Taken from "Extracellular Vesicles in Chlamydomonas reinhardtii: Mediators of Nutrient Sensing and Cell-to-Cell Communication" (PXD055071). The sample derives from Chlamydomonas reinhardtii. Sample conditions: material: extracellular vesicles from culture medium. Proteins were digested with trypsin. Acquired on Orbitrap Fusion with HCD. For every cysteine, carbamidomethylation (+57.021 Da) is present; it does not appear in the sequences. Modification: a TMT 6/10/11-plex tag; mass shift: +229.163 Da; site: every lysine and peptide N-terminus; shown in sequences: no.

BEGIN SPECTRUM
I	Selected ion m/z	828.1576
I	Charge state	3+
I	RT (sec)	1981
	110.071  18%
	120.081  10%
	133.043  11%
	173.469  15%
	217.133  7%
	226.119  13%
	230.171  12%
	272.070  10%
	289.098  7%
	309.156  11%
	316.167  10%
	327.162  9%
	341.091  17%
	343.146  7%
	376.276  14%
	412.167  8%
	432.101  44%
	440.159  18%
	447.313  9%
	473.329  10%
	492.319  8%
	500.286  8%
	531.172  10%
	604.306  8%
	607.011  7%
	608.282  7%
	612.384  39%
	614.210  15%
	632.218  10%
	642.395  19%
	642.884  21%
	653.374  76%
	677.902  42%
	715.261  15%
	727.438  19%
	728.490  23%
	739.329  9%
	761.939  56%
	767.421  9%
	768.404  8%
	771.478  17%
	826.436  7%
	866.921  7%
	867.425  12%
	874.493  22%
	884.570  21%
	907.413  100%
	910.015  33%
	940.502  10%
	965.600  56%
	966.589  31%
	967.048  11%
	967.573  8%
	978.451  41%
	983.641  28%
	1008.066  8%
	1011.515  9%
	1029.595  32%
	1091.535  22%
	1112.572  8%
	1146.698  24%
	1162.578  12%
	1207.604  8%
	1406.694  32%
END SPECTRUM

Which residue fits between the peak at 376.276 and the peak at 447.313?
Difference 71.037, in line with alanine (A) (residue mass 71.037).

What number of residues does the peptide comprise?
Its length is 19 residues.

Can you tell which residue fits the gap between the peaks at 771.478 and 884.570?
Gap 113.092: leucine or isoleucine (L/I), residue mass 113.084.

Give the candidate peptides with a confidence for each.
VLTEVIVYHAVPGM[+15.9949]PLAAK
How sure: high, 99%

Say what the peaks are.
376.276 (y1), 447.313 (y2), 728.490 (y5), 1029.595 (y8), 771.478 (b5), 884.570 (b6), 983.641 (b7), 1146.698 (b8), 677.902 (b10^2+), 727.438 (b11^2+), 965.600 (y8-CH4SO), 110.071 (Imm-H), 230.171 (tag ion)

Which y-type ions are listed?
y1, y2, y5 and y8.

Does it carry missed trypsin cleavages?
It has none.

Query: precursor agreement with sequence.
Compared with the calculated m/z (828.1551), the error amounts to +3.0 ppm.